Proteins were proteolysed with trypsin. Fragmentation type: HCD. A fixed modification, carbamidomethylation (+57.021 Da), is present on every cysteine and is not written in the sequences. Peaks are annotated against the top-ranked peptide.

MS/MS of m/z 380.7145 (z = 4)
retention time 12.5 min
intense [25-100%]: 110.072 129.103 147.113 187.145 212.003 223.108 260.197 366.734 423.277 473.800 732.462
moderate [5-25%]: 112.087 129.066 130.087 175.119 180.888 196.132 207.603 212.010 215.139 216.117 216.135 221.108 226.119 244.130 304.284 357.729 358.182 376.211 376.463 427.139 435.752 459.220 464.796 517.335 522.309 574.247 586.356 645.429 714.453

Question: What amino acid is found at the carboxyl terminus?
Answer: Lysine, written K.

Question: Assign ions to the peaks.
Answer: {"147.113": "y1 +K", "260.197": "y2 +L", "517.335": "y4 +KE", "645.429": "y5 +K", "732.462": "y6 +S", "366.734": "y6^2", "423.277": "y7^2 +L", "473.800": "y8^2 +T", "244.130": "b2 +DK", "459.220": "b4 +NT", "574.247": "b5 +D", "129.103": "y1-H2O", "130.087": "y1-NH3", "714.453": "y6-H2O", "357.729": "y6-H2O^2", "464.796": "y8-H2O^2", "522.309": "y9-H2O^2", "226.119": "b2-H2O", "221.108": "b4-H2O^2", "216.135": "a2", "376.211": "parent-H2O^4", "187.145": "int TL-CO", "215.139": "int TL", "376.463": "parent-H2O^4 M+1"}

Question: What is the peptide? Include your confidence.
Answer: {"DKNTDTLSKKELK": "almost certain, 99%"}

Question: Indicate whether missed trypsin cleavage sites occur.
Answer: Yes: after K2, K9 and K10 (3 in all).